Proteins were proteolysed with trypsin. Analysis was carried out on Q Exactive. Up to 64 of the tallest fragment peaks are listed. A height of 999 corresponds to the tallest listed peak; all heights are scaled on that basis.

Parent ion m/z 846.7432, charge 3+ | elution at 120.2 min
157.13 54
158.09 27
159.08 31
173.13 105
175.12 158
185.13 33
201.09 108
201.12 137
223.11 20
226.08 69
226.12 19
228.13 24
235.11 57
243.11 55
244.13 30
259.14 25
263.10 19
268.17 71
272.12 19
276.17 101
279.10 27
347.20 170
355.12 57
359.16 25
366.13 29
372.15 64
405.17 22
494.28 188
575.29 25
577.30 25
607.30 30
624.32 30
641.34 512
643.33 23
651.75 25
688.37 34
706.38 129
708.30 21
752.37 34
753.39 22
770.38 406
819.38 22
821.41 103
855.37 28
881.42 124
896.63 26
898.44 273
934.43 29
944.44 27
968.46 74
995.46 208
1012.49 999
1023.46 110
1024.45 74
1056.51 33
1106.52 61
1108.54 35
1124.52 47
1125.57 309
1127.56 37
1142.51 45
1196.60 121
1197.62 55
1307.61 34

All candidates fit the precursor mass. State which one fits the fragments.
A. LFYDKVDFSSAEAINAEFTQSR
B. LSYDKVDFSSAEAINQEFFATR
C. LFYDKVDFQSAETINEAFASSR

The answer is LSYDKVDFSSAEAINQEFFATR, option B.

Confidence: 99%
Assignments: 157.13 (internal-AI-CO), 158.09 (y1-NH3), 159.08 (internal-SA), 173.13 (a2), 175.12 (y1), 185.13 (internal-AI), 201.09 (internal-AE), 201.12 (b2), 228.13 (internal-IN), 235.11 (internal-FS), 243.11 (internal-NQ), 244.13 (internal-DK), 259.14 (y2-NH3), 263.10 (internal-DF), 272.12 (internal-AEA), 276.17 (y2), 279.10 (internal-YD), 347.20 (y3), 359.16 (internal-SAEA), 366.13 (internal-SYD), 372.15 (internal-NQE), 405.17 (internal-QEF), 494.28 (y4), 607.30 (b5), 624.32 (y5-NH3), 641.34 (y5), 688.37 (b6-H2O), 706.38 (b6), 752.37 (y6-H2O), 770.38 (y6), 821.41 (b7), 881.42 (y7-NH3), 898.44 (y7), 968.46 (b8), 995.46 (y8-NH3), 1012.49 (y8), 1108.54 (y9-NH3), 1124.52 (b10-H2O), 1125.57 (y9), 1196.60 (y10), 1307.61 (y11-H2O)